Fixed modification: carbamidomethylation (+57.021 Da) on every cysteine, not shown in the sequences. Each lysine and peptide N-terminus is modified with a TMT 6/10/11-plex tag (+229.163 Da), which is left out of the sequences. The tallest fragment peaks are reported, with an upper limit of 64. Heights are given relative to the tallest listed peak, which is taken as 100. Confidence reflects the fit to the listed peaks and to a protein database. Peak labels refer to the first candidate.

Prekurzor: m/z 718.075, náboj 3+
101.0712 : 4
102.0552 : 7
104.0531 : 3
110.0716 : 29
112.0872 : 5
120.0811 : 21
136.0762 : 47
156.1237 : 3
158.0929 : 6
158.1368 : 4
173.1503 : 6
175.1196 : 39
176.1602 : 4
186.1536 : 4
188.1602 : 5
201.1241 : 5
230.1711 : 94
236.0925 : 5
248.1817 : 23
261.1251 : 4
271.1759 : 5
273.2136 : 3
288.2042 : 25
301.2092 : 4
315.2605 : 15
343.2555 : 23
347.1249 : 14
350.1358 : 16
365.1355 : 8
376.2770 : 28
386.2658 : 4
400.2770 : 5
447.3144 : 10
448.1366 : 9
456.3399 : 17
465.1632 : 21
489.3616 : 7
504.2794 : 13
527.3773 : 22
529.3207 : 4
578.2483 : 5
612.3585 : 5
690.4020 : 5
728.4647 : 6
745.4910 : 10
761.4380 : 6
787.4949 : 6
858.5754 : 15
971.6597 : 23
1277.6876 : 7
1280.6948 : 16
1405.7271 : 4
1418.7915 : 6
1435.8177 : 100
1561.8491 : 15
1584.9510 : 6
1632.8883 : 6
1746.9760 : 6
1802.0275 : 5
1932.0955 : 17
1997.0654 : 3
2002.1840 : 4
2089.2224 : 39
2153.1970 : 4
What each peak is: 175.1196 y1 +R | 288.2042 y2 +I | 504.2794 y4 +SE | 343.2555 b1 +I | 456.3399 b2 +L | 527.3773 b3 +A | 787.4949 b5 +PY | 158.0929 y1-NH3 | 271.1759 y2-NH3 | 1561.8491 y11-CH4SO | 1632.8883 y12-CH4SO | 1584.9510 b10-CH4SO | 315.2605 a1 | 102.0552 imm. E | 104.0531 imm. M | 112.0872 imm. R-NH3 | 136.0762 imm. Y | 230.1711 intact tag
Candidate peptides:
#1 ILAPYLEM(ox)KDSEIR - 0.99
Modified residues: oxidation on M8 | Intensity explained: 40% | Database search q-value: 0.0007 | Species: Homo sapiens | Neutral mass: 2151.203 Da

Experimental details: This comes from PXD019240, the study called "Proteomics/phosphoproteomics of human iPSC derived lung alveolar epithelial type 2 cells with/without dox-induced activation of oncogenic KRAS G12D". Species sampled: Homo sapiens. Sample details: strain: iPSC line with NKX2-1 GFP and SFTPC tdTomato reporters; material: iPSC-derived alveolar epithelial type 2 cells; genotype: doxycycline-inducible KRAS G12D in AAVS1; extract: whole proteome; tmt mix: doxycycline vs vehicle. The proteins had been digested by trypsin. Instrument used: Q Exactive HF-X. The peak lists were processed by MaxQuant, which moves fragments of known charge to their 1+ m/z.